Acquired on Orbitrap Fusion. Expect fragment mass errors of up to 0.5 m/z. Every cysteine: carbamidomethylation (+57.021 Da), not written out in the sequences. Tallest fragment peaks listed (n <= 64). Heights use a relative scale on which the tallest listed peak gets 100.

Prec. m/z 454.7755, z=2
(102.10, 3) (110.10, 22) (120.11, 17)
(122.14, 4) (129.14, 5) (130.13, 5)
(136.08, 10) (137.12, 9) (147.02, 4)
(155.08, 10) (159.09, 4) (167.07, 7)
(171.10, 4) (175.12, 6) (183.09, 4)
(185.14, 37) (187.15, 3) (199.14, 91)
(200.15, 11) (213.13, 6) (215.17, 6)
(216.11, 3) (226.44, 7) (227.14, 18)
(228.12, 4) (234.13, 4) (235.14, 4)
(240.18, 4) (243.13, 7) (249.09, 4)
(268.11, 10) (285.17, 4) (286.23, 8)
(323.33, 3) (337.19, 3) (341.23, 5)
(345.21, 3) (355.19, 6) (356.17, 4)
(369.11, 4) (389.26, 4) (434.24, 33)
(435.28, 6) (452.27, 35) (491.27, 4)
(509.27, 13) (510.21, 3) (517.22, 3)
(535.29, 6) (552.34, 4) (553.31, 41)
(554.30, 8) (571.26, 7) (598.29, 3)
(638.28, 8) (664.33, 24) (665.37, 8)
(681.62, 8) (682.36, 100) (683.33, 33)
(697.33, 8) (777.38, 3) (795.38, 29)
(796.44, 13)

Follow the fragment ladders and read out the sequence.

The 2+ precursor at m/z 454.7755 corresponds to a neutral mass of 907.536 Da.

From a start of water plus a proton (19.018), the y ions read from the C-terminal end:
y 185.14: +166.12 = an unassigned stretch
y 355.19: +170.05 = a gap that may be A + V, or G + L/I (this step gives no order)
y 452.27: +97.08 = P
y 553.31: +101.04 = T
y 682.36: +129.05 = E
y 795.38: +113.02 = L/I
Final y -> MH+: 113.16 = L/I

Result: LLETP[gap 170.05][gap 166.12], incomplete where a mass is shown. Read L as L or I.

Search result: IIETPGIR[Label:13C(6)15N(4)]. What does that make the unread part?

The gap of 170.05 is GI, calculated 170.106.
The gap of 166.12 is R[Label:13C(6)15N(4)], calculated 166.109.
The whole peptide comes to 907.537 Da, against 907.536 measured.

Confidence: 0.99
Peak annotations:
- 185.14: y1
- 355.19: y3
- 452.27: y4
- 553.31: y5
- 682.36: y6
- 795.38: y7
- 227.14: b2
- 167.07: y1-H2O
- 337.19: y3-H2O
- 535.29: y5-H2O
- 268.11: y5-H2O++
- 664.33: y6-H2O
- 777.38: y7-H2O
- 199.14: a2
- 683.33: y6 13C
- 796.44: y7 13C